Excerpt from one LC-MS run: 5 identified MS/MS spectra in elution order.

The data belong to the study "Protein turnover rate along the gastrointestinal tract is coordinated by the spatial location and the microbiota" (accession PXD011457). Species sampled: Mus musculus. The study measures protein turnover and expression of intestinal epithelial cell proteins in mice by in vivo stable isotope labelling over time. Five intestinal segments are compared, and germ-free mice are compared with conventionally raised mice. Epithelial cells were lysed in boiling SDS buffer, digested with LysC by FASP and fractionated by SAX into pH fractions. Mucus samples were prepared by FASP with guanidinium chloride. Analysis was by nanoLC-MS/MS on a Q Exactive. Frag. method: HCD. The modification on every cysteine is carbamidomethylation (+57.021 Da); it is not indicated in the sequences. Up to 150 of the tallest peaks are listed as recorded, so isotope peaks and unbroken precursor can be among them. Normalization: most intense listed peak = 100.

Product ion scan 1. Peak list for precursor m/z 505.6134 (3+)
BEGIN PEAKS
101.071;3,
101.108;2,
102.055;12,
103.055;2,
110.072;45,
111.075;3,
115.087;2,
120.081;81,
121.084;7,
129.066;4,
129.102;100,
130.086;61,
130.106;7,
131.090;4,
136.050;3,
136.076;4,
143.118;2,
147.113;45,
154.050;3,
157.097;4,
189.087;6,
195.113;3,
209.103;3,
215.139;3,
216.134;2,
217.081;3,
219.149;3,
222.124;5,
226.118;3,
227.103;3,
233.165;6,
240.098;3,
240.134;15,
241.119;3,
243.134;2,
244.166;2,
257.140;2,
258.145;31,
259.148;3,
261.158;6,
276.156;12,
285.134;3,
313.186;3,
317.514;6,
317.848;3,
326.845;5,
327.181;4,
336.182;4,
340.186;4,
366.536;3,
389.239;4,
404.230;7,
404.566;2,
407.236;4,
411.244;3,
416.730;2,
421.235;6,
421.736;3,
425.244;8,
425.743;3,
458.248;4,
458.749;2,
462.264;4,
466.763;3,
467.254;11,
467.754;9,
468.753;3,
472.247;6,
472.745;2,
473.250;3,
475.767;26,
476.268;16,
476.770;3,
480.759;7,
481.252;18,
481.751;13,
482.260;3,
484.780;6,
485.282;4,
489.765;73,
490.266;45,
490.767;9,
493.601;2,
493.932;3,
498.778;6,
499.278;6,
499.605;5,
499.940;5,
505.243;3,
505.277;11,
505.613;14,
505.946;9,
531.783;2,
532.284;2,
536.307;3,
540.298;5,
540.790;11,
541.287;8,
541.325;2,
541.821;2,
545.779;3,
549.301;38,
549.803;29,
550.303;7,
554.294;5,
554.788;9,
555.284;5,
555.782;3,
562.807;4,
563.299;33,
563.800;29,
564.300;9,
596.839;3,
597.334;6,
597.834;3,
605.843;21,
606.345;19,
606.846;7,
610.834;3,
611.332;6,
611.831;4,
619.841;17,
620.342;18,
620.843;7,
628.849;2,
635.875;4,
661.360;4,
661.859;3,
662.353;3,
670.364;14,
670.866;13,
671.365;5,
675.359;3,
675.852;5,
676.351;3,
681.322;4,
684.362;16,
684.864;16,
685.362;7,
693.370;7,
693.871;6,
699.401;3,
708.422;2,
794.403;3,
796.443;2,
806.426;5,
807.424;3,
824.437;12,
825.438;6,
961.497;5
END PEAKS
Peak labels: [(147.113, "y1 +K"), (276.156, "y2 +E"), (389.239, "y3 +L"), (536.307, "y4 +F"), (462.264, "y11³⁺"), (336.182, "b5²⁺"), (421.235, "b7²⁺ +VA"), (489.765, "b8²⁺ +H"), (563.299, "b9²⁺ +F"), (619.841, "b10²⁺ +L"), (684.362, "b11²⁺ +E"), (129.102, "y1-H2O"), (130.086, "y1-NH3"), (258.145, "y2-H2O"), (240.098, "b2-H2O"), (824.437, "b7-NH3"), (961.497, "b8-NH3"), (480.759, "b8-H2O²⁺"), (481.252, "b8-NH3²⁺"), (554.294, "b9-H2O²⁺"), (554.788, "b9-NH3²⁺"), (610.834, "b10-H2O²⁺"), (611.332, "b10-NH3²⁺"), (675.359, "b11-H2O²⁺"), (675.852, "b11-NH3²⁺"), (102.055, "a1"), (499.278, "prec-H2O³⁺"), (499.605, "prec-NH3³⁺"), (505.277, "prec³⁺"), (209.103, "int AH"), (215.139, "int LE-CO"), (233.165, "int FL-CO"), (243.134, "int LE"), (257.140, "int HF-CO"), (261.158, "int FL"), (285.134, "int HF"), (101.071, "imm Q"), (101.108, "imm K"), (110.072, "imm H"), (120.081, "imm F"), (111.075, "imm H+i"), (121.084, "imm F+i"), (130.106, "y1-H2O+i"), (131.090, "y1-NH3+i"), (259.148, "y2-H2O+i"), (421.736, "b7²⁺+i"), (481.751, "b8-NH3²⁺+i"), (490.266, "b8²⁺+i"), (490.767, "b8²⁺+2i"), (499.940, "prec-NH3³⁺+i"), (505.613, "prec³⁺+i"), (505.946, "prec³⁺+2i"), (563.800, "b9²⁺+i"), (564.300, "b9²⁺+2i"), (611.831, "b10-NH3²⁺+i"), (620.342, "b10²⁺+i"), (620.843, "b10²⁺+2i"), (676.351, "b11-NH3²⁺+i"), (684.864, "b11²⁺+i"), (685.362, "b11²⁺+2i"), (825.438, "b7-NH3+i")]
Assignment: EQRTRVAHFLEK as its M+1 isotope [99%]
Intensity explained: 64%
Bonds covered: 7 of 11
Taxon: Mus musculus

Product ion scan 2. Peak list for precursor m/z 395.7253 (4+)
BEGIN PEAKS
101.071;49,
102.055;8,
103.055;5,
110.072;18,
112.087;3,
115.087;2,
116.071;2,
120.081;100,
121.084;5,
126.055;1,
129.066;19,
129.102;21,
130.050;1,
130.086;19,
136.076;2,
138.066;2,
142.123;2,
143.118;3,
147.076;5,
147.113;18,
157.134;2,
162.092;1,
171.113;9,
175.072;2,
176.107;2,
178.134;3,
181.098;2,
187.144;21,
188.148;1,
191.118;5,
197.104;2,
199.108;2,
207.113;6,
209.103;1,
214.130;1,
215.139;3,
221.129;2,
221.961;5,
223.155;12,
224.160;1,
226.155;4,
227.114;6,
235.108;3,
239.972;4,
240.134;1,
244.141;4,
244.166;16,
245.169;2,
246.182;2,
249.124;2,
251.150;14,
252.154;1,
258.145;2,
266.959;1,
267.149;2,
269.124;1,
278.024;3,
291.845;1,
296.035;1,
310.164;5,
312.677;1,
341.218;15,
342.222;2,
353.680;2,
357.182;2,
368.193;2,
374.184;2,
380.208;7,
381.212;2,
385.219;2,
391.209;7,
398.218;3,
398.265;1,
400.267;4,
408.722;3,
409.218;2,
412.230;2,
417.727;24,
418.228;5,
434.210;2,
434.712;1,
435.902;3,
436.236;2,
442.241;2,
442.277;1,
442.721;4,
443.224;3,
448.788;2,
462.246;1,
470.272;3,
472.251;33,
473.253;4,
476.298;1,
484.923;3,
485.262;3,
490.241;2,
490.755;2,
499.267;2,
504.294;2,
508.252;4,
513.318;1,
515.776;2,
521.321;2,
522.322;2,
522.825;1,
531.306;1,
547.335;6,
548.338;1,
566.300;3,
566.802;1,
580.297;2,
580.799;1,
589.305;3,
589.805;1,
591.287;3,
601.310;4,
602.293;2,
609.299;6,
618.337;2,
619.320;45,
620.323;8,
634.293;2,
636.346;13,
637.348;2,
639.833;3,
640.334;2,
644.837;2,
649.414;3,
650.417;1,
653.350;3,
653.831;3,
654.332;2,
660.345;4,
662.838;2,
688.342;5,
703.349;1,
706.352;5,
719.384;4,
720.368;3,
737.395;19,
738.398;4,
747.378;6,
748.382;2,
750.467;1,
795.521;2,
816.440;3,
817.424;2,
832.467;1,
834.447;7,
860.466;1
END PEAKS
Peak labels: [(147.113, "y1 +K"), (244.166, "y2 +P"), (341.218, "y3 +P"), (171.113, "y3²⁺"), (251.150, "b2 +HL"), (398.218, "b3 +F"), (442.721, "b7²⁺"), (499.267, "b8²⁺ +L"), (129.102, "y1-H2O"), (130.086, "y1-NH3"), (226.155, "y2-H2O"), (380.208, "b3-H2O"), (434.210, "b7-NH3²⁺"), (490.755, "b8-NH3²⁺"), (223.155, "a2"), (101.071, "imm Q"), (102.055, "imm E"), (110.072, "imm H"), (112.087, "imm R-NH3"), (120.081, "imm F"), (121.084, "imm F+i"), (224.160, "a2+i"), (245.169, "y2+i"), (252.154, "b2+i"), (342.222, "y3+i"), (381.212, "b3-H2O+i"), (434.712, "b7-NH3²⁺+i"), (443.224, "b7²⁺+i")]
Assignment: HLFENSRLLQPPK as its M+1 isotope [99%]
Intensity explained: 42%
Bonds covered: 7 of 12
Taxon: Mus musculus

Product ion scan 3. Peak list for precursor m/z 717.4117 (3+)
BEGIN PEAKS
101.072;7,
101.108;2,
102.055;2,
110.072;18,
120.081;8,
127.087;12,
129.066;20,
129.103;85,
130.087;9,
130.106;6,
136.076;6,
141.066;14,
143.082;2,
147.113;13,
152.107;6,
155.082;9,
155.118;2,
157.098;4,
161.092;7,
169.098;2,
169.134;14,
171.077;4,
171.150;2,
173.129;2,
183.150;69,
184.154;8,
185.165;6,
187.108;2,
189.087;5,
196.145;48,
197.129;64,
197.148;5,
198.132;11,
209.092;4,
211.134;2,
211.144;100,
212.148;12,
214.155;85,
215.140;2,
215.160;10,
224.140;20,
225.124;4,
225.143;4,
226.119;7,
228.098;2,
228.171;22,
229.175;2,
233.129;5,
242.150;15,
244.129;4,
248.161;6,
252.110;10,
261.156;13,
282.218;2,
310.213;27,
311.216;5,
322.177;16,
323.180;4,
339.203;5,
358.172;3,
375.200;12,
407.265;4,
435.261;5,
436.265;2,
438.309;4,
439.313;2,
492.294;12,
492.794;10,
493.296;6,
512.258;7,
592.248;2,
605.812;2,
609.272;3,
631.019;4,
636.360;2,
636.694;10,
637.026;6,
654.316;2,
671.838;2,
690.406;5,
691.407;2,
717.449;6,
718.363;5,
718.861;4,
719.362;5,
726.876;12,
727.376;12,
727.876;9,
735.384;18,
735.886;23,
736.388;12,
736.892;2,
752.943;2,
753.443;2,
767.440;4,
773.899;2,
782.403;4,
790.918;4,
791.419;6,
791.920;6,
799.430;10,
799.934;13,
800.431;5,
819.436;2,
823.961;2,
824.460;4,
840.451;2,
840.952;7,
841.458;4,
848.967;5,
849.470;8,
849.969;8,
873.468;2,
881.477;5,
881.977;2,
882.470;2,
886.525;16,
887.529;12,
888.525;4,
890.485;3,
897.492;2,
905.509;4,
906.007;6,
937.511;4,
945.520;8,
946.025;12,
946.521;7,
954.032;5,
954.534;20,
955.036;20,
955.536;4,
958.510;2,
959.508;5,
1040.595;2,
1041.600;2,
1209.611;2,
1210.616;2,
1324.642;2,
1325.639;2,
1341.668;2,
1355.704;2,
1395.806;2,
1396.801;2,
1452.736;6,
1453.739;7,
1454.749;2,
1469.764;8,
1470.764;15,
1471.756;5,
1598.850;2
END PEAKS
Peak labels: [(147.113, "y1 +K"), (261.156, "y2 +N"), (375.200, "y3 +N"), (512.258, "y4 +H"), (1469.764, "y12"), (735.384, "y12²⁺"), (799.430, "y13²⁺ +K"), (848.967, "y14²⁺ +V"), (905.509, "y15²⁺ +L"), (954.032, "y16²⁺ +P"), (636.360, "y16³⁺"), (242.150, "b2 +QL"), (339.203, "b3 +P"), (129.103, "y1-H2O"), (130.087, "y1-NH3"), (244.129, "y2-NH3"), (358.172, "y3-NH3"), (609.272, "y5-NH3"), (1452.736, "y12-NH3"), (726.876, "y12-NH3²⁺"), (790.918, "y13-NH3²⁺"), (840.451, "y14-NH3²⁺"), (945.520, "y16-NH3²⁺"), (224.140, "b2-H2O"), (225.124, "b2-NH3"), (322.177, "b3-NH3"), (435.261, "b4-NH3"), (753.443, "b13-NH3²⁺"), (101.072, "a1"), (214.155, "a2"), (310.213, "int PLV"), (438.309, "int PLVK"), (101.108, "imm K"), (110.072, "imm H"), (136.076, "imm Y"), (130.106, "y1-H2O+i"), (215.160, "a2+i"), (225.143, "b2-H2O+i"), (311.216, "int PLV+i"), (323.180, "b3-NH3+i"), (436.265, "b4-NH3+i"), (439.313, "int PLVK+i"), (636.694, "y16³⁺+i"), (637.026, "y16³⁺+2i"), (727.376, "y12-NH3²⁺+i"), (727.876, "y12-NH3²⁺+2i"), (735.886, "y12²⁺+i"), (736.388, "y12²⁺+2i"), (736.892, "y12²⁺+3i"), (791.419, "y13-NH3²⁺+i"), (791.920, "y13-NH3²⁺+2i"), (799.934, "y13²⁺+i"), (800.431, "y13²⁺+2i"), (840.952, "y14-NH3²⁺+i"), (841.458, "y14-NH3²⁺+2i"), (849.470, "y14²⁺+i"), (849.969, "y14²⁺+2i"), (906.007, "y15²⁺+i"), (946.025, "y16-NH3²⁺+i"), (946.521, "y16-NH3²⁺+2i"), (954.534, "y16²⁺+i"), (955.036, "y16²⁺+2i"), (955.536, "y16²⁺+3i"), (1453.739, "y12-NH3+i"), (1454.749, "y12-NH3+2i"), (1470.764, "y12+i"), (1471.756, "y12+2i")]
Assignment: QLPLVKPYLRSVQNHNNK as its M+2 isotope [98%]
Intensity explained: 52%
Bonds covered: 9 of 17

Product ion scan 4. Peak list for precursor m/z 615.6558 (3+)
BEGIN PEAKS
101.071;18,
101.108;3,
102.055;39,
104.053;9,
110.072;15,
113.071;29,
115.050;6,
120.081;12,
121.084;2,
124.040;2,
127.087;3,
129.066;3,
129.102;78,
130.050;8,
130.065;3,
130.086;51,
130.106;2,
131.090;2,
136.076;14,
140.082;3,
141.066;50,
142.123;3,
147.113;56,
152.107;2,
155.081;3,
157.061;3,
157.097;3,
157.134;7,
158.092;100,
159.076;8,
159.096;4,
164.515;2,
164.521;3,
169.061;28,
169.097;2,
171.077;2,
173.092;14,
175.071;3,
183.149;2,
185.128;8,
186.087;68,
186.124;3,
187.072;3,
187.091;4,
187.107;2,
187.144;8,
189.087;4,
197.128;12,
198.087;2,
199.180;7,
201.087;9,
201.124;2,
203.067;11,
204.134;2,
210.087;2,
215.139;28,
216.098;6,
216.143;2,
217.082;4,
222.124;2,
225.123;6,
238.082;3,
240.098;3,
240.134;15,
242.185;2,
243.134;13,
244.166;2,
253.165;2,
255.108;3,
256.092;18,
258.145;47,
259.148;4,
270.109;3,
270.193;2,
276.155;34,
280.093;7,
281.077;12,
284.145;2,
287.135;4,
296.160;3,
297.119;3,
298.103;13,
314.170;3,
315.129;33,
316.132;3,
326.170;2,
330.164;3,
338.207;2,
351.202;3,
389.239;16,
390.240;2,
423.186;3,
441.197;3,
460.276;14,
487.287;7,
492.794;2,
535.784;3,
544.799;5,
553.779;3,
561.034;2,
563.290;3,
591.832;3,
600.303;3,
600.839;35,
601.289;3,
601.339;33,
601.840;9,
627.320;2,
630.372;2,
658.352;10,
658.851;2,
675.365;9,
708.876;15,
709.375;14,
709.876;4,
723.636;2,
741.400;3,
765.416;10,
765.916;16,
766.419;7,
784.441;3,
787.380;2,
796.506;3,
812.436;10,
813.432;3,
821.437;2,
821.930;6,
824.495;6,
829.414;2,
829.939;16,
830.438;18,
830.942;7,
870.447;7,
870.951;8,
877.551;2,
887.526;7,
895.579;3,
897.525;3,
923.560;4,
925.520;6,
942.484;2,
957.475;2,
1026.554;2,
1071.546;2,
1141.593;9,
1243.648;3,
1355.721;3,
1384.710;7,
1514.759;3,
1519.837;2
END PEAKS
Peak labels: [(147.113, "y1 +K"), (276.155, "y2 +E"), (389.239, "y3 +L"), (460.276, "y4 +A"), (675.365, "y6 +SQ"), (600.839, "y10²⁺"), (658.352, "y11²⁺ +D"), (708.876, "y12²⁺ +T"), (765.416, "y13²⁺ +L"), (829.939, "y14²⁺ +E"), (186.087, "b2 +NA"), (315.129, "b3 +E"), (129.102, "y1-H2O"), (130.086, "y1-NH3"), (258.145, "y2-H2O"), (535.784, "y9-NH3²⁺"), (591.832, "y10-H2O²⁺"), (169.061, "b2-NH3"), (297.119, "b3-H2O"), (298.103, "b3-NH3"), (158.092, "a2"), (287.135, "a3"), (157.134, "int AL-CO"), (173.092, "int AE-CO"), (185.128, "int AL"), (187.144, "int LT-CO"), (189.087, "int TD-CO"), (197.128, "int LT-H2O"), (198.087, "int QS-H2O"), (201.087, "int AE"), (215.139, "int LT"), (216.098, "int QS"), (217.082, "int TD"), (225.123, "int EL-H2O"), (243.134, "int EL"), (270.193, "int LR"), (296.160, "int AEL-H2O"), (314.170, "int AEL"), (330.164, "int LTD"), (101.071, "imm Q"), (101.108, "imm K"), (102.055, "imm E"), (131.090, "y1-NH3+i"), (159.096, "a2+i"), (187.091, "b2+i"), (216.143, "int LT+i"), (259.148, "y2-H2O+i"), (316.132, "b3+i"), (390.240, "y3+i"), (601.339, "y10²⁺+i"), (601.840, "y10²⁺+2i"), (658.851, "y11²⁺+i"), (709.375, "y12²⁺+i"), (709.876, "y12²⁺+2i"), (765.916, "y13²⁺+i"), (766.419, "y13²⁺+2i"), (830.438, "y14²⁺+i"), (830.942, "y14²⁺+2i")]
Assignment: NAELTDLRQQSQALEK as its M+1 isotope [99%]
Intensity explained: 68%
Bonds covered: 10 of 15
Taxon: Mus musculus

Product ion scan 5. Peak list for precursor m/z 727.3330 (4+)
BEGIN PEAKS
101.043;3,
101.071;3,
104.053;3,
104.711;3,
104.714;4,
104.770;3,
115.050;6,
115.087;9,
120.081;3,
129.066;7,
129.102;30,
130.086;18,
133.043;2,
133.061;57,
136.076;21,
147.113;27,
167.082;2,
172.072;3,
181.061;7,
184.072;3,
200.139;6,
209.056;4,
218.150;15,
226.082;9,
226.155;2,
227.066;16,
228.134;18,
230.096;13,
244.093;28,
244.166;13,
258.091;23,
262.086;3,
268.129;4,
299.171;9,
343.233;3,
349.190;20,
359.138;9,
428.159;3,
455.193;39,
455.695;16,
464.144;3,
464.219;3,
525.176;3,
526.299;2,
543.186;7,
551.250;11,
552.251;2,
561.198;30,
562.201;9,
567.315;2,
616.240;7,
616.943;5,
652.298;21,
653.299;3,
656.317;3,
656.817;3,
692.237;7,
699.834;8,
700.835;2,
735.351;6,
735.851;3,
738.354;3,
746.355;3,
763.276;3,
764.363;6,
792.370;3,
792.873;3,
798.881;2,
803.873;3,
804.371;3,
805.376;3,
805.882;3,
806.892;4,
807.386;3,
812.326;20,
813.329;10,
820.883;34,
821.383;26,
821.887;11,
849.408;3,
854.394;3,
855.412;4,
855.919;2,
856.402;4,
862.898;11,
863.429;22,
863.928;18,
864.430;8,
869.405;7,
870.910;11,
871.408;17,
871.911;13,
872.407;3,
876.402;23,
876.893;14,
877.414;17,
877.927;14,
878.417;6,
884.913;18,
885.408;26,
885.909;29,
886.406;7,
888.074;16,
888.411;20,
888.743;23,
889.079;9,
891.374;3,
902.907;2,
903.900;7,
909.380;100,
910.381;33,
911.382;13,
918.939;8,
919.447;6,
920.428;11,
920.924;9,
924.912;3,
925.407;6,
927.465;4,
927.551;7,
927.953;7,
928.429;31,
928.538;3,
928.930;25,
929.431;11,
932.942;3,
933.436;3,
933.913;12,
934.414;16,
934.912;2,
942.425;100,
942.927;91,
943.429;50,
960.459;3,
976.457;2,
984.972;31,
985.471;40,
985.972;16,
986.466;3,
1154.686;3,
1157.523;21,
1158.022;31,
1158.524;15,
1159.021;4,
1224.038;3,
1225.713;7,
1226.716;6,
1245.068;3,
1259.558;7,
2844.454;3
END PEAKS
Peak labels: [(147.113, "y1 +K"), (218.150, "y2 +A"), (349.190, "y3 +M"), (464.219, "y4 +D"), (551.250, "y5 +S"), (652.298, "y6 +T"), (812.326, "y7 +C"), (909.380, "y8 +P"), (455.193, "y8²⁺"), (888.074, "y23³⁺"), (244.093, "b2 +DQ"), (803.873, "b14²⁺"), (885.408, "b15²⁺ +Y"), (942.425, "b16²⁺ +N"), (129.102, "y1-H2O"), (130.086, "y1-NH3"), (200.139, "y2-H2O"), (891.374, "y8-H2O"), (226.082, "b2-H2O"), (227.066, "b2-NH3"), (876.402, "b15-H2O²⁺"), (933.913, "b16-NH3²⁺"), (172.072, "int GN"), (228.134, "int NI"), (230.096, "int PC-CO"), (258.091, "int PC"), (262.086, "int CT"), (359.138, "int PCT"), (464.144, "int CTSD"), (561.198, "int PCTSD"), (692.237, "int PCTSDM"), (101.071, "imm Q"), (104.053, "imm M"), (133.043, "imm C(cam)"), (136.076, "imm Y"), (455.695, "y8²⁺+i"), (552.251, "y5+i"), (562.201, "int PCTSD+i"), (653.299, "y6+i"), (804.371, "b14²⁺+i"), (813.329, "y7+i"), (885.909, "b15²⁺+i"), (886.406, "b15²⁺+2i"), (888.411, "y23³⁺+i"), (888.743, "y23³⁺+2i"), (889.079, "y23³⁺+3i"), (910.381, "y8+i"), (911.382, "y8+2i"), (934.414, "b16-NH3²⁺+i"), (934.912, "b16-NH3²⁺+2i"), (942.927, "b16²⁺+i"), (943.429, "b16²⁺+2i")]
Assignment: DQGNASPRYIRCTSYNIPCTSDMAK as its M+1 isotope [99%]
Intensity explained: 55%
Bonds covered: 12 of 24
Taxon: Mus musculus